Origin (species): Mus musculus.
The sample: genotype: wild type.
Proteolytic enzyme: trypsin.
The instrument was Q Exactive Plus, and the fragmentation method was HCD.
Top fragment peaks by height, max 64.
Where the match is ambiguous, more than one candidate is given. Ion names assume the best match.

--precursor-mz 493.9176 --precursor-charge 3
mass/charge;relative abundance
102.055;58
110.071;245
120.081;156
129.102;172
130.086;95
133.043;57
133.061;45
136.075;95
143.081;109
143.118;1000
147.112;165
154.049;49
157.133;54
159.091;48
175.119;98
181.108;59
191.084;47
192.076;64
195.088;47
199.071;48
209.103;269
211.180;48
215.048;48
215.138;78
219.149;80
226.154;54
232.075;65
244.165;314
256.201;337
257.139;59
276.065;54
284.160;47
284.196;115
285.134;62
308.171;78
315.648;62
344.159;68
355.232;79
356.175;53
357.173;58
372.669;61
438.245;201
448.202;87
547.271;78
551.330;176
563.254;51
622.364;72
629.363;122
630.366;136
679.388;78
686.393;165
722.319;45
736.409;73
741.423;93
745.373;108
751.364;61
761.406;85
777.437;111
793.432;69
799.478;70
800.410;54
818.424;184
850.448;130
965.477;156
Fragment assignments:
a1 143.118
a2 256.201
y2 244.165
immonium H 110.071
y4 438.245
y5 551.330
y1-H2O 129.102
y1 147.112
y11 965.477
y10 850.448
b2 284.196
y1-NH3 130.086
b3 355.232
int. LGH 308.171
y7 679.388
y8 736.409
y6 622.364
y9 793.432
int. AC(cam) 232.075
immonium C(cam) 133.043
int. C(cam)D 276.065
y2-H2O 226.154
y12²⁺ 563.254
int. GH 195.088
Match: (cam)-IIAC(cam)DGGGGALGHPK
ID confidence: 70%
Lower-ranked matches: none of these, probability 30%
Measured neutral mass: 1478.731 Da